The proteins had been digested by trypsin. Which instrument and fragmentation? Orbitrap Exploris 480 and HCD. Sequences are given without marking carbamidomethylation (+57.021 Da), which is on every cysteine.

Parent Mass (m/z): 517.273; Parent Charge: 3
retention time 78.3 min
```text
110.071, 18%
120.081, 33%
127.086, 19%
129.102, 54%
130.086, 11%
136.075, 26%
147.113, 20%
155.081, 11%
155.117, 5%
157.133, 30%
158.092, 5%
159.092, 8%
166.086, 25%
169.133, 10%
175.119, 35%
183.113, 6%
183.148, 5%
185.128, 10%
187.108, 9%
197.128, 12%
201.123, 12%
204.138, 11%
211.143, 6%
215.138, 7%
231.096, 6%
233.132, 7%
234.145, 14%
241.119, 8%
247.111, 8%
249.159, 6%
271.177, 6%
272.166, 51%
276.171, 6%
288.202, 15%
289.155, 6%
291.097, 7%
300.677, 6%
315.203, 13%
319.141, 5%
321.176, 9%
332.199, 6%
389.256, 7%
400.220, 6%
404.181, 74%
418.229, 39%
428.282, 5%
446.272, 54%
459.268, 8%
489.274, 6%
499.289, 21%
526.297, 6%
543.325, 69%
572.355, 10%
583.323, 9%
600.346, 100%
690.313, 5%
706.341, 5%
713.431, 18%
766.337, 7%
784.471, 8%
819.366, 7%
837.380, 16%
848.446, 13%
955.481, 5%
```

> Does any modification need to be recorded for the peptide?
No, none to report.

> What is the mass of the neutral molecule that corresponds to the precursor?
Computed: 1548.797 Da. Method: (m/z − 1.00728) × 3.

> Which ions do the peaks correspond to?
175.119: y1
288.202: y2
446.272: y4
543.325: y5
272.166: y5++
600.346: y6
300.677: y6++
713.431: y7
784.471: y8
276.171: b2
766.337: b6
837.380: b7
158.092: y1-NH3
271.177: y2-NH3
526.297: y5-NH3
583.323: y6-NH3
819.366: b7-H2O
127.086: internal-GP-CO
155.081: internal-GP
157.133: internal-AL-CO
185.128: internal-AL
197.128: internal-TI-H2O
215.138: internal-TI
231.096: internal-TE
120.081: Imm-F

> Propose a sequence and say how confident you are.
FKEMTEALGPGTIR
Posterior probability: 98%

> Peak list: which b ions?
b2, b6 and b7.

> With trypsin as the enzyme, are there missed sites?
Missed after K2; count 1.

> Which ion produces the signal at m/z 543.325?
The signal at m/z 543.325 corresponds to y5, namely the last 5 residues (PGTIR), charge 1+.

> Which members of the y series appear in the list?
y1, y2, y4, y5, y6, y7 and y8.